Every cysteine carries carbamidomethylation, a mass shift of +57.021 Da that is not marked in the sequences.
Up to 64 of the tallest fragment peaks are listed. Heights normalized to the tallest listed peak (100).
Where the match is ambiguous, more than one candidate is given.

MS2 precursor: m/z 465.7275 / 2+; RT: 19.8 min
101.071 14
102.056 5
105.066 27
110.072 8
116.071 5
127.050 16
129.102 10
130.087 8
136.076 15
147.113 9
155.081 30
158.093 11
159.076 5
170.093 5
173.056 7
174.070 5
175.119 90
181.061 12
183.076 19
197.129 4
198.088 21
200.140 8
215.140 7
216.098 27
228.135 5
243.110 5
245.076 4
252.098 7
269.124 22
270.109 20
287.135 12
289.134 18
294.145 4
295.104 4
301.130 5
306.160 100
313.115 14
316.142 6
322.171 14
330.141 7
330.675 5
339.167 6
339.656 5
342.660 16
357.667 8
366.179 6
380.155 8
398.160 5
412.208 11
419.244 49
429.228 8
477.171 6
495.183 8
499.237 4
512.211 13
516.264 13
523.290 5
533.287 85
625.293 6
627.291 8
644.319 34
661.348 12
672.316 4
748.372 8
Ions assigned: y2 306.16, y1 175.12, y4 533.29, y3 419.24, y5-17 644.32, a2 155.08, internal SQ 216.10, internal ASQ-18 269.12, internal SQ-18 198.09, b3 270.11, b2 183.08, y2-17 289.13, imm. Q 101.07, y4-17 516.26, b5 512.21, y5 661.35, internal ASQ 287.14, y1-17 158.09, b5-17 495.18, internal NI-28 200.14, b4-18 380.16, y6 748.37, internal SQN 330.14, b3-18 252.10, b6 625.29, y6-17^2+ 366.18, internal NI 228.14, internal QN 243.11, internal AS 159.08
Candidate: (-17.03)-QASQNIMR (confidence 0.99)
Modified residues: cyclisation to pyroglutamate on the N-terminus | Formula: C37H63N13O13S | Theoretical neutral mass: 929.4389 Da | Error: +1.7 ppm | Bond coverage: 6 of 7 | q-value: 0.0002 | Measured neutral mass: 929.440 Da | Order not shown by the fragments: Q1-A2

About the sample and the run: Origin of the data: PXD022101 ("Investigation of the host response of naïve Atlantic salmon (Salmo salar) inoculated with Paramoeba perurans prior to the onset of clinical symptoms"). organism=Salmo salar. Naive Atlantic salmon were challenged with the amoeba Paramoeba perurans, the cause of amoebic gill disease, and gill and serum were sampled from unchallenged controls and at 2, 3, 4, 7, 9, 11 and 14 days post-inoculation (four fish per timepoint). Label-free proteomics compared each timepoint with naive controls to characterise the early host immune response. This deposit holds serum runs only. The peptides come from proteins digested with trypsin. Instrument: Q Exactive; fragmentation: HCD.